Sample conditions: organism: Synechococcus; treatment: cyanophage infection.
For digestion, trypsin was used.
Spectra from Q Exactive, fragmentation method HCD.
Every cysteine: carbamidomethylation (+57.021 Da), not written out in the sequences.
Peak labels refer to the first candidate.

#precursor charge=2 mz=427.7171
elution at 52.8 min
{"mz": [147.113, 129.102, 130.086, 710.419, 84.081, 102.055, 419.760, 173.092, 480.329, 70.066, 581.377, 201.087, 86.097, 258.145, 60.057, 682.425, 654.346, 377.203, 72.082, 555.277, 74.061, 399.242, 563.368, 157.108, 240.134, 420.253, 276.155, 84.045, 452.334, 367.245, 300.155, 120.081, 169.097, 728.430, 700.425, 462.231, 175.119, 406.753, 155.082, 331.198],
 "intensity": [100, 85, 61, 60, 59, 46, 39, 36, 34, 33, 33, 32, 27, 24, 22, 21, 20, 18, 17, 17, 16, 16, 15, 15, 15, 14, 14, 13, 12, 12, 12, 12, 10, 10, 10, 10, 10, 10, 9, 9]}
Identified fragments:
  147.11 y1 +K
  555.28 y5
  654.35 y6 +V
  201.09 b2 +AE
  300.16 b3 +V
  129.10 y1-H2O
  130.09 y1-NH3
  173.09 a2
  240.13 VGT-H2O internal
  258.15 VGT internal
  72.08 immonium V
  74.06 immonium T
  84.05 immonium E-H2O
  84.08 immonium K-NH3
  102.06 immonium E
Candidates:
1. AEVGTSYK, 90%
Bond coverage: 3 of 7; Observed mass: 853.420 Da